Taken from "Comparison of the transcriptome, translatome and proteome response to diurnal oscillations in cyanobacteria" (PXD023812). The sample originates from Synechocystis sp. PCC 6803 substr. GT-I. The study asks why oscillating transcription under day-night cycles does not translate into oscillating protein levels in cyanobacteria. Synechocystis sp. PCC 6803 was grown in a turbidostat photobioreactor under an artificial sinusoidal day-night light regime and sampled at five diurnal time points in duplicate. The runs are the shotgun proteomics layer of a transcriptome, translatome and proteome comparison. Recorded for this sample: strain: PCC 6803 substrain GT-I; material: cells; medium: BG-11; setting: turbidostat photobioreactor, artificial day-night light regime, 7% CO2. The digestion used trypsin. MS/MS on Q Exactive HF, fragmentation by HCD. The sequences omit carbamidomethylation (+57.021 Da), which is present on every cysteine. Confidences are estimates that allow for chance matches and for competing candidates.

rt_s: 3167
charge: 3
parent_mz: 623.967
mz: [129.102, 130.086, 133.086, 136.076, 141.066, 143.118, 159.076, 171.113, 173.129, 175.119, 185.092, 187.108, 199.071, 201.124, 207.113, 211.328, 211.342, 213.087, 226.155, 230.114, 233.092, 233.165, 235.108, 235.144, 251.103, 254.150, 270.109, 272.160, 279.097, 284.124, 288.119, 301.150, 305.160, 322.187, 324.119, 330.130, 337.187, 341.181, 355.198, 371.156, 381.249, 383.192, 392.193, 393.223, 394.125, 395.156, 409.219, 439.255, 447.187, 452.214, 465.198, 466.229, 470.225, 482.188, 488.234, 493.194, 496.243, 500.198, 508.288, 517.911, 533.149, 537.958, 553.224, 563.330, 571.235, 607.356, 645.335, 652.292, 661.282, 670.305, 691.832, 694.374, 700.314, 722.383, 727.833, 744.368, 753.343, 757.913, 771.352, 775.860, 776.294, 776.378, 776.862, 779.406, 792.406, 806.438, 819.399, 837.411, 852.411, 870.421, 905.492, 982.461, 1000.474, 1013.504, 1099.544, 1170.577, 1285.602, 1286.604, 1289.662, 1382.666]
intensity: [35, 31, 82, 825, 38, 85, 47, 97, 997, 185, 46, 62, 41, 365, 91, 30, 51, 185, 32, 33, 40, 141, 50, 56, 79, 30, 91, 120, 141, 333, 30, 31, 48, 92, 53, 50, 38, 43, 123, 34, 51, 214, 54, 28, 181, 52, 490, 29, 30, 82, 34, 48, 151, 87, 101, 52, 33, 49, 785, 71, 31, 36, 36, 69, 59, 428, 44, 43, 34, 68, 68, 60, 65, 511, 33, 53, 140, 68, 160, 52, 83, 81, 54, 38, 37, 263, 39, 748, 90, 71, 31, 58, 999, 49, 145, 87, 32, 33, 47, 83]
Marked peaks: 175.119 is y1 +R | 322.187 is y2 +F | 409.219 is y3 +S | 508.288 is y4 +V | 607.356 is y5 +V | 722.383 is y6 +D | 837.411 is y7 +D | 1000.474 is y8 +Y | 1099.544 is y9 +V | 1170.577 is y10 +A | 1285.602 is y11 +D | 1382.666 is y12 +P | 691.832 is y12^2+ | 201.124 is b2 +SI | 272.160 is b3 +A | 488.234 is b5 +SE | 700.314 is b7 +PD | 771.352 is b8 +A | 870.421 is b9 +V | 305.160 is y2-NH3 | 392.193 is y3-NH3 | 819.399 is y7-H2O | 982.461 is y8-H2O | 254.150 is b3-H2O | 341.181 is b4-H2O | 470.225 is b5-H2O | 753.343 is b8-H2O | 852.411 is b9-H2O | 173.129 is a2 | 141.066 is int AS-H2O | 143.118 is int AV-CO | 159.076 is int AS | 171.113 is int AV | 185.092 is int PD-CO | 187.108 is int VS | 207.113 is int SF-CO | 213.087 is int PD | 235.108 is int SF | 251.103 is int YD-CO | 270.109 is int ASE-H2O | 279.097 is int YD | 284.124 is int PDA | 288.119 is int ASE | 330.130 is int DDV | 383.192 is int PDAV | 394.125 is int YDD | 493.194 is int VYDD | 661.282 is int PDAVYD | 136.076 is imm Y | 1286.604 is y11 isotope
First choice: SIASEPDAVYDDVVSFR
Certainty: 99%
Modifications: none
Intensity explained: 78%
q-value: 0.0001
Species: Synechocystis sp.
Measured neutral mass: 1868.879 Da